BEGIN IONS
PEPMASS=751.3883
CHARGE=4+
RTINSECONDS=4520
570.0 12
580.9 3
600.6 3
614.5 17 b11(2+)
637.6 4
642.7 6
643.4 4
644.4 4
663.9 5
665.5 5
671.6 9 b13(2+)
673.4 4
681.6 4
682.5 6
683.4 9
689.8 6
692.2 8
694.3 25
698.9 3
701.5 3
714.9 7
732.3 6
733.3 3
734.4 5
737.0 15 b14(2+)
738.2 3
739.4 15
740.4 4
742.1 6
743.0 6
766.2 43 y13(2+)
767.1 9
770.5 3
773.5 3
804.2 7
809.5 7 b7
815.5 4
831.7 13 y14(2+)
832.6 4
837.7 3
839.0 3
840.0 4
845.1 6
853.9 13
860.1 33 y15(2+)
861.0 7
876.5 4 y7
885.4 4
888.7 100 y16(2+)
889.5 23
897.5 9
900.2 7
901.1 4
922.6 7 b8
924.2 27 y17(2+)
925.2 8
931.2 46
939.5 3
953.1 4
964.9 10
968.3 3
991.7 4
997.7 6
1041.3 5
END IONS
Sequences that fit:
#1 LTQQPQIISFAGGMPAPELFPVEEM[+15.9949]KK - high
Modifications: oxidation on M25
Formula: C136H216N32O40S2
Precursor error: -1.7 ppm
Explained intensity: 42%
Observed mass: 3001.524 Da
Stretches of unproven order: L1-I7, S9-F10, P15-F20, P21-K27

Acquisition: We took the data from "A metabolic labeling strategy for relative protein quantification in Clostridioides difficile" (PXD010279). The analysed material came from Clostridioides difficile 630. Recorded for this sample: strain: 630Δerm; material: cells; extract: cytosolic protein fraction; medium: brain heart infusion (BHI) complex medium; time: late exponential phase; internal standard: 15N-labelled cells grown on 15N-CDCM. Enzymatic digestion was performed using trypsin. Mass spectrometer LTQ Orbitrap Velos, fragmentation CID. Fragment masses are of low resolution, good to about 0.5 m/z.